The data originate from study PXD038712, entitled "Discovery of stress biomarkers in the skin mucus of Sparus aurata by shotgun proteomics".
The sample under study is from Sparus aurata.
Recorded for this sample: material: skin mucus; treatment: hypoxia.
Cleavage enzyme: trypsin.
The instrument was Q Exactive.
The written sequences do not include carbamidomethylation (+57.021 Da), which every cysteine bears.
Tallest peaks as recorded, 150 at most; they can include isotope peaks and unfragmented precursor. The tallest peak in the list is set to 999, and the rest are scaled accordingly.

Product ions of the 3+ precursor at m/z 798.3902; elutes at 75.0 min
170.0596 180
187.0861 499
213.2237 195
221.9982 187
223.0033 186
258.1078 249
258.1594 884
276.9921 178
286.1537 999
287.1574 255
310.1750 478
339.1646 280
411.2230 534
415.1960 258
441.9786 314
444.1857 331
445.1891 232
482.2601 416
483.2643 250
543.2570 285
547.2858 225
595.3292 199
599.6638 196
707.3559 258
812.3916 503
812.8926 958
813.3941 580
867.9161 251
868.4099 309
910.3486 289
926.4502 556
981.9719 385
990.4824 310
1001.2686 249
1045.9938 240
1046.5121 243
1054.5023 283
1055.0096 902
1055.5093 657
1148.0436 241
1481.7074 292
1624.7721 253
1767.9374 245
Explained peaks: 310.18: y2 +YK, 411.22: y3 +T, 482.26: y4 +A, 812.39: y14²⁺, 1054.50: y18²⁺, 286.15: b2 +VW, 415.20: b3 +E, 543.26: b4 +Q, 867.92: y15-NH3²⁺, 1045.99: y18-NH3²⁺, 258.16: a2, 258.11: EQ internal, 444.19: WEQ internal, 287.16: b2 13C, 483.26: y4 13C, 812.89: y14²⁺ 13C, 813.39: y14²⁺ 13C2, 868.41: y15-NH3²⁺ 13C
Call: VWEQVQPDLRTDGQCVATYK (0.90)
Precursor mass error: +0.3 ppm; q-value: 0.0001; Taxon: Sparus aurata; Measured neutral mass: 2392.149 Da